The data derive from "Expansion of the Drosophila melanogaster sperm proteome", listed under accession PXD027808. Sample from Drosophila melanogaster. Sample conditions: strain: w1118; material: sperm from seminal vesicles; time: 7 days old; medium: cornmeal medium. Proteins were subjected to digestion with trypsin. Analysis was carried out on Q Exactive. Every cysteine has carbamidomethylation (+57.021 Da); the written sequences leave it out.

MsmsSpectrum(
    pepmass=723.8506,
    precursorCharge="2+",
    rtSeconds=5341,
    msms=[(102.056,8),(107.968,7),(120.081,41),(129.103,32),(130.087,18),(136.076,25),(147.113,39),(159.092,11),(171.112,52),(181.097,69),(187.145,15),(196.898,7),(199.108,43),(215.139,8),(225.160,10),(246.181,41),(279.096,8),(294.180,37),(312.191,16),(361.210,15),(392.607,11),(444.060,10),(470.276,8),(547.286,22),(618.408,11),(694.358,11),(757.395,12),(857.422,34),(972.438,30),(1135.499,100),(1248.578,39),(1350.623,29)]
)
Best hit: PTLYDYFWDVK (almost certain, 99%)
Modifications: none; Formula: C72H95N13O19; Calculated mass: 1445.6867 Da; Precursor mass error: -0.0 ppm; Share of listed intensity explained: 86%; Bonds covered: 9 of 10; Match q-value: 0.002; Source protein: Dynein-1, subspecies f (Dhc98D, Q9VAV5); Residues: 2949-2959; Order taken from the database: P1-T2
Fragment matches:
120.08 immonium F
129.10 y1-H2O
130.09 y1-NH3
136.08 immonium Y
147.11 y1
159.09 immonium W
171.11 a2
181.10 b2-H2O
187.15 int TL-CO
199.11 b2
215.14 int TL
246.18 y2
279.10 int YD
294.18 b3-H2O
312.19 b3
361.21 y3
547.29 y4
694.36 y5
857.42 y6
972.44 y7
1135.50 y8
1248.58 y9